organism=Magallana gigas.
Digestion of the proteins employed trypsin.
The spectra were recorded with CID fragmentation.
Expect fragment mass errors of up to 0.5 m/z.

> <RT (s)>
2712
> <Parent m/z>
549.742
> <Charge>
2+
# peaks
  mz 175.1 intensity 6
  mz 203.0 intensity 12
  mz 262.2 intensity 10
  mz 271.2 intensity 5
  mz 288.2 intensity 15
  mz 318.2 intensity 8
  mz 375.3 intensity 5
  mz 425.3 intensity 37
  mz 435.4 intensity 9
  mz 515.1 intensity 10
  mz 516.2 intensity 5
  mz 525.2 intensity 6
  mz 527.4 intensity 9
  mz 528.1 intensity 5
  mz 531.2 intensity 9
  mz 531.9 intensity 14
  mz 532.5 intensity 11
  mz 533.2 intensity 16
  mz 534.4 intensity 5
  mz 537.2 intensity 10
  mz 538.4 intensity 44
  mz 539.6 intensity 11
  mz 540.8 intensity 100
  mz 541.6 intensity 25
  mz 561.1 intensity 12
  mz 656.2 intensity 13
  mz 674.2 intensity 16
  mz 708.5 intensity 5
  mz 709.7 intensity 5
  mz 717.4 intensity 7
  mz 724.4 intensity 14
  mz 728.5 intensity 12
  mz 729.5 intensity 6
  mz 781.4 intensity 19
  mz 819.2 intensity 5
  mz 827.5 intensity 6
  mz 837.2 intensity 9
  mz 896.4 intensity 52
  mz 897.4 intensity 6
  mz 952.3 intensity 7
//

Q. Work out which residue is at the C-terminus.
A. Lysine, symbol K.

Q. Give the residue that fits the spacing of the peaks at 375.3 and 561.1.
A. Spacing 185.8 -> tryptophan (W), residue mass 186.1.

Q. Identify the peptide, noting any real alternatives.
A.
#1 SDDGWIYDK: 99%

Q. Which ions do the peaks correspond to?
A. 540.8 (precursor-18^2), 896.4 (y7), 538.4 (y4), 425.3 (y3), 781.4 (y6), 533.2 (a5), 674.2 (b6), 724.4 (y5), 656.2 (b6-18), 203.0 (b2), 561.1 (b5), 262.2 (y2), 837.2 (b7), 318.2 (b3), 952.3 (b8), 897.4 (y7 isotope), 175.1 (a2), 819.2 (b7-18), 375.3 (b4)

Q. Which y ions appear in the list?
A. y2, y3, y4, y5, y6 and y7.

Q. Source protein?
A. Zonadhesin (CGI_10017538, K1QWY3), residues 1100 to 1108 (not unique: other genes encoding it, 1).